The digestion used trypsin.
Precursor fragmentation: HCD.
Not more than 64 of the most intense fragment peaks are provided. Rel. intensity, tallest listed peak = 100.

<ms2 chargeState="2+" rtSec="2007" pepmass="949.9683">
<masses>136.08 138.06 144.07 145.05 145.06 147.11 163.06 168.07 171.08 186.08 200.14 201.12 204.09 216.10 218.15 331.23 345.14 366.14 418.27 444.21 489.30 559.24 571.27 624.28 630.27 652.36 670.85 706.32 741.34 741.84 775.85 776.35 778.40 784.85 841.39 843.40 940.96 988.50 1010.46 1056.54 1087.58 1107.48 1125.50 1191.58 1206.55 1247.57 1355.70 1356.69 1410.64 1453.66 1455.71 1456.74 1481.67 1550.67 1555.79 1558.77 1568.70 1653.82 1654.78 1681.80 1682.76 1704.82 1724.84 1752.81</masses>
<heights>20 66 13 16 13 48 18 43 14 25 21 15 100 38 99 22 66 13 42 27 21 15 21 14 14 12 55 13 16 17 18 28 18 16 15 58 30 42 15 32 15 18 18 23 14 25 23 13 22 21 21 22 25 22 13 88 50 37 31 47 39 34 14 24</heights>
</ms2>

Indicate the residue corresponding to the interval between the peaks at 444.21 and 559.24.
The match is aspartate (D): gap 115.03, residue mass 115.03.

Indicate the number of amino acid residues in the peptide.
It has 19 residues.

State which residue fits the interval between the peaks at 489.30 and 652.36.
The distance between the peaks is 163.06, which fits the residue mass of tyrosine (Y), 163.06.

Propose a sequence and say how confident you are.
SGAEVDAGRPGSYYASIAK, 99%

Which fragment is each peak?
{"218.15": "y2", "345.14": "b4", "843.40": "b9", "670.85": "y13^2", "1568.70": "b16", "147.11": "y1", "1681.80": "b17", "418.27": "y4", "216.10": "b3", "1056.54": "y10", "940.96": "precursor-18^2", "776.35": "b16-17^2", "444.21": "b5", "1247.57": "b13", "1481.67": "b15", "1752.81": "b18", "331.23": "y3", "1410.64": "b14", "1550.67": "b16-18", "489.30": "y5", "1455.71": "y14", "200.14": "y2-18", "136.08": "immonium Y", "775.85": "b16-18^2", "741.84": "b15^2 M+1", "741.34": "b15^2", "784.85": "b16^2", "201.12": "y2-17", "559.24": "b6", "841.39": "b17^2", "624.28": "b13^2", "630.27": "b7", "145.06": "b2", "652.36": "y6"}

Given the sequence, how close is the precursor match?
m/z (calc) = 949.9658; error = +2.7 ppm.

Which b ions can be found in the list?
b2, b3, b4, b5, b6, b7, b9, b13, b14, b15, b16, b17 and b18.

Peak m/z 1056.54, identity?
Identity of m/z 1056.54: y10 - the last 10 residues (PGSYYASIAK), charge 1+.

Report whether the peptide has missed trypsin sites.
Zero missed sites.